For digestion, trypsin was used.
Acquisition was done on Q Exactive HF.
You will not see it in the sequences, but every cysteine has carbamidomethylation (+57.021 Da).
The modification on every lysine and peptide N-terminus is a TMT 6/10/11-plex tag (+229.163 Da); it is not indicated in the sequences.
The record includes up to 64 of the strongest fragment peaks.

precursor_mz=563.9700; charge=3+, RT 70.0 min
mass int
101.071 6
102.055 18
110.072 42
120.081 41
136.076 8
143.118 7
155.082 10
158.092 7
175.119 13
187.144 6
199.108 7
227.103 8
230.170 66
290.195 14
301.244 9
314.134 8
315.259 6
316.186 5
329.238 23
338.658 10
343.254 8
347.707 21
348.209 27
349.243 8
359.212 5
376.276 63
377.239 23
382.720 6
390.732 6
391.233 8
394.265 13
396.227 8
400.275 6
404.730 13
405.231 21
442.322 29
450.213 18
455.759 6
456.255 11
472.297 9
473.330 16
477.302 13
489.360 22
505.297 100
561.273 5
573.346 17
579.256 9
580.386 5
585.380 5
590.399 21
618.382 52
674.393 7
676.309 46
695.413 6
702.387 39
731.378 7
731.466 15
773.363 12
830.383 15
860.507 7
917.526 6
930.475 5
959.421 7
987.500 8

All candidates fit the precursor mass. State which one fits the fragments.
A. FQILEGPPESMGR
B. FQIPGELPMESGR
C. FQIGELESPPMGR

Answer: A, FQILEGPPESMGR. Count the b and y ions that match: 14 for A, 7 for B and 6 for C.

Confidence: confident, 99%
Peak assignments: {"Imm-Q": 101.07, "Imm-E": 102.06, "Imm-F": 120.08, "y1-NH3": 158.09, "y1": 175.12, "cleaved tag": 230.17, "int. PES": 314.13, "y6^2": 338.66, "a1": 349.24, "b1": 377.24, "y4": 450.21, "a2": 477.30, "b2": 505.30, "y5": 579.26, "b3": 618.38, "y6": 676.31, "b4": 731.47, "y7": 773.36, "y8": 830.38, "b5": 860.51, "b6": 917.53, "y9": 959.42}